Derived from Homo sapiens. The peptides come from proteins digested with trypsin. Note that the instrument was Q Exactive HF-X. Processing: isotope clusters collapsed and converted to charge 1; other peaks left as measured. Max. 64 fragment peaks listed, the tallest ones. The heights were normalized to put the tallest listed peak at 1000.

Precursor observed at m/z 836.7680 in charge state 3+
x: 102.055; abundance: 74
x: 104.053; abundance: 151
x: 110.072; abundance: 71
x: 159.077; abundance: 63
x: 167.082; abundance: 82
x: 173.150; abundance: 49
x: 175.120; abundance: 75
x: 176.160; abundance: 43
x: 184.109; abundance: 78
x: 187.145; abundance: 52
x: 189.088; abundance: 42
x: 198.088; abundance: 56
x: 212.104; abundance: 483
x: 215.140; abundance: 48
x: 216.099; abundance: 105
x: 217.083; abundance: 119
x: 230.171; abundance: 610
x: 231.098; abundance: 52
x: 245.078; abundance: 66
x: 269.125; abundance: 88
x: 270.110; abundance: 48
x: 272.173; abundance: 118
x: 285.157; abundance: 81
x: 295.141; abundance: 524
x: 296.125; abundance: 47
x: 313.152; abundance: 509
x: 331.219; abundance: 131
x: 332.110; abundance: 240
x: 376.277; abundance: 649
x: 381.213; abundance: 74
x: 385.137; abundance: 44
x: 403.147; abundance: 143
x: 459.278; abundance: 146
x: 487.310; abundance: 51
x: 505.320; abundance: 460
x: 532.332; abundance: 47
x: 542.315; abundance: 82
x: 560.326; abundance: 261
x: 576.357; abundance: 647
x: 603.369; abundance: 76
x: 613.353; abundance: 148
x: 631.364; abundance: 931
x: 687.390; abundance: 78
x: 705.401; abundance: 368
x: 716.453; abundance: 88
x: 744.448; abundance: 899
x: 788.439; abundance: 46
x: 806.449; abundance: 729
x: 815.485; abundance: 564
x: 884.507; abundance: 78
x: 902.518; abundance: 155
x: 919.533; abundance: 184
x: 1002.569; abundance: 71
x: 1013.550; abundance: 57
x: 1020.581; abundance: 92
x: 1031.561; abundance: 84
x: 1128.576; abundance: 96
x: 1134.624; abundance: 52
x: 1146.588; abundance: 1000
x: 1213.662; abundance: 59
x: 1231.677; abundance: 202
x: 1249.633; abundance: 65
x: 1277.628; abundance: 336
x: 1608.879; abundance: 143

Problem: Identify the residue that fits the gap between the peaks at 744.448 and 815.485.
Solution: The observed gap, 71.037, agrees with the residue mass of alanine (A), 71.037.

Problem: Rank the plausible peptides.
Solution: [+229.1629]-TQTAIASEDMPNTLTEAEK[+229.1629]
Conf.: 99%

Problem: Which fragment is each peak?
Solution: 376.28 is y(1) | 505.32 is y(2) | 576.36 is y(3) | 705.40 is y(4) | 806.45 is y(5) | 919.53 is y(6) | 1020.58 is y(7) | 1134.62 is y(8) | 1231.68 is y(9) | 331.22 is b(1) | 459.28 is b(2) | 560.33 is b(3) | 631.36 is b(4) | 744.45 is b(5) | 815.49 is b(6) | 902.52 is b(7) | 1031.56 is b(8) | 1146.59 is b(9) | 1277.63 is b(10) | 487.31 is y(2)-H2O | 687.39 is y(4)-H2O | 788.44 is y(5)-H2O | 1002.57 is y(7)-H2O | 1213.66 is y(9)-H2O | 542.32 is b(3)-H2O | 613.35 is b(4)-H2O | 884.51 is b(7)-H2O | 1013.55 is b(8)-H2O | 1128.58 is b(9)-H2O | 532.33 is a(3) | 603.37 is a(4) | 716.45 is a(5) | 1249.63 is a(10) | 159.08 is internal AS | 184.11 is internal PN-CO | 187.15 is internal TL-CO | 189.09 is internal SE-CO | 198.09 is internal NT-H2O | 212.10 is internal PN | 215.14 is internal TL | 216.10 is internal NT | 217.08 is internal SE | 231.10 is internal TE | 245.08 is internal ED | 295.14 is internal PNT-H2O | 313.15 is internal PNT | 332.11 is internal SED | 403.15 is internal ASED | 102.06 is Imm-E | 104.05 is Imm-M | 230.17 is whole tag